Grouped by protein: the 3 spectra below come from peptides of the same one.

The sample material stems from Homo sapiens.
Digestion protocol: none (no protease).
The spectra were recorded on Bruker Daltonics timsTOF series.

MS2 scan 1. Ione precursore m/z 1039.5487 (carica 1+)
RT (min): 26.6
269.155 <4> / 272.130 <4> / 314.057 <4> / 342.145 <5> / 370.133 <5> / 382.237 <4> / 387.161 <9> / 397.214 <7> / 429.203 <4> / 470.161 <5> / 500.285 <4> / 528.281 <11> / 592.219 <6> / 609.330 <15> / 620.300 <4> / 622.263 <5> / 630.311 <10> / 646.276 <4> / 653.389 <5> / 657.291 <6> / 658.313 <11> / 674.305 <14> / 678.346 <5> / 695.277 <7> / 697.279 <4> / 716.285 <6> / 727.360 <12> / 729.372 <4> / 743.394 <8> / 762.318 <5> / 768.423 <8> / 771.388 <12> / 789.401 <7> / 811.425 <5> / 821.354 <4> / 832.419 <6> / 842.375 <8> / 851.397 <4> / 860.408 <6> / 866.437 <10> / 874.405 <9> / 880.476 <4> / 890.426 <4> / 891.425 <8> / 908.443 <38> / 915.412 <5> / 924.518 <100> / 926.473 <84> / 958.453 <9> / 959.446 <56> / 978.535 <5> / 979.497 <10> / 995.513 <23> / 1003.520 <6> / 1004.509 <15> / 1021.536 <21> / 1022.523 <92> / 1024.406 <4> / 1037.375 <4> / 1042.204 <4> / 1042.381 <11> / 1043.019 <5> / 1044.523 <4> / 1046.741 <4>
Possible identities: {"DRDGTIIHL": "99%"}
Fragment matches: 924.518: y(8), 1022.523: precursor-17, 908.443: b(8), 1021.536: precursor-18, 771.388: b(7), 658.313: b(6), 630.311: a(6), 387.161: b(3), 768.423: y(7), 743.394: a(7), 891.425: b(8)-17, 653.389: y(6), 272.130: b(2), 382.237: y(3), 890.426: b(8)-18, 269.155: y(2)

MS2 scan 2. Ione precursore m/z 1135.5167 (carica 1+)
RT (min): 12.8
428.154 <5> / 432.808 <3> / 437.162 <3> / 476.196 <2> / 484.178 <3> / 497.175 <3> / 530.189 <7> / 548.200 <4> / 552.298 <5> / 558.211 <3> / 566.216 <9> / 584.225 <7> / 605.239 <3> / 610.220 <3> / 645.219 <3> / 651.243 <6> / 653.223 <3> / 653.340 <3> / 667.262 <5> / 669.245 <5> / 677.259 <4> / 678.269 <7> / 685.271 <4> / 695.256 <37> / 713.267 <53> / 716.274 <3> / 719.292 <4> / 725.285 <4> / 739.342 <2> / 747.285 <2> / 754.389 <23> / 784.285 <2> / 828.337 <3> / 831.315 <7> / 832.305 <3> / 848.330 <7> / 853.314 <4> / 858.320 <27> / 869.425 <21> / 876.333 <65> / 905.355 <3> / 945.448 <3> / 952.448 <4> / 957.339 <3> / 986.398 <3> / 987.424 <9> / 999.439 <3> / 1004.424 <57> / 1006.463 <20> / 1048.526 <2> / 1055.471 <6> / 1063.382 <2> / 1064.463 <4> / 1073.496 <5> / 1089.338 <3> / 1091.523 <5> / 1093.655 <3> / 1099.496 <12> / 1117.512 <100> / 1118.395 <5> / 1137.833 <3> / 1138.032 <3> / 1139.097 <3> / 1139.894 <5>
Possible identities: {"EHDTTEYKL": "99%"}
Fragment matches: 1117.512: precursor-18, 876.333: b(7), 1004.424: b(8), 713.267: b(6), 695.256: b(6)-18, 858.320: b(7)-18, 754.389: y(6), 869.425: y(7), 1006.463: y(8), 566.216: b(5)-18, 848.330: a(7), 584.225: b(5), 552.298: y(4), 685.271: a(6), 653.340: y(5), 986.398: b(8)-18

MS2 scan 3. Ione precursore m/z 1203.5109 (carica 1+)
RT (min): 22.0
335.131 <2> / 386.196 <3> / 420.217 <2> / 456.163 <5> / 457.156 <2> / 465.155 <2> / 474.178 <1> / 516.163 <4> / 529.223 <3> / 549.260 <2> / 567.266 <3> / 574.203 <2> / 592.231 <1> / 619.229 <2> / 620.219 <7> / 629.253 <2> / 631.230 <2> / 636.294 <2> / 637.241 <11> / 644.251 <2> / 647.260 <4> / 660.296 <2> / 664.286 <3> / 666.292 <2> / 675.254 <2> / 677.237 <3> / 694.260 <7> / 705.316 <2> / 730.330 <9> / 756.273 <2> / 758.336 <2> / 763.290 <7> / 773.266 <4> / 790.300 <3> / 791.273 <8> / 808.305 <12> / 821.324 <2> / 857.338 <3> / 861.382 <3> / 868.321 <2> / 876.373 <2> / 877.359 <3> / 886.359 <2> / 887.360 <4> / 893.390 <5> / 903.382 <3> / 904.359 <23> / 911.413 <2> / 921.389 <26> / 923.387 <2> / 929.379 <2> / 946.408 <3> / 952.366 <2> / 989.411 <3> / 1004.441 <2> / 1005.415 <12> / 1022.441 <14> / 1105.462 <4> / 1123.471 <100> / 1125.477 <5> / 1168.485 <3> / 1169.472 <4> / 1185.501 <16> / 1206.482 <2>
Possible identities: {"QESEYGNITY": "99%"}
Fragment matches: 921.389: b(8), 904.359: b(8)-17, 1185.501: precursor-18, 1022.441: b(9), 1005.415: b(9)-17, 808.305: b(7), 637.241: b(5), 730.330: y(6), 791.273: b(7)-17, 620.219: b(5)-17, 694.260: b(6), 893.390: a(8), 567.266: y(5), 946.408: y(8), 903.382: b(8)-18, 386.196: GNIT internal, 677.237: b(6)-17, 790.300: b(7)-18, 619.229: b(5)-18, 549.260: y(5)-18, 335.131: YGN internal, 929.379: y(8)-17, 474.178: b(4)

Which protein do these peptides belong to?
Tyrosine-protein phosphatase non-receptor type 6 (PTPN6, P29350).

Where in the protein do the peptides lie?
DRDGTIIHL (88-96), EHDTTEYKL (384-392), QESEYGNITY (532-541).

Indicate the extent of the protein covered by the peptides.
They cover 5% of the protein, 28 of its 595 residues.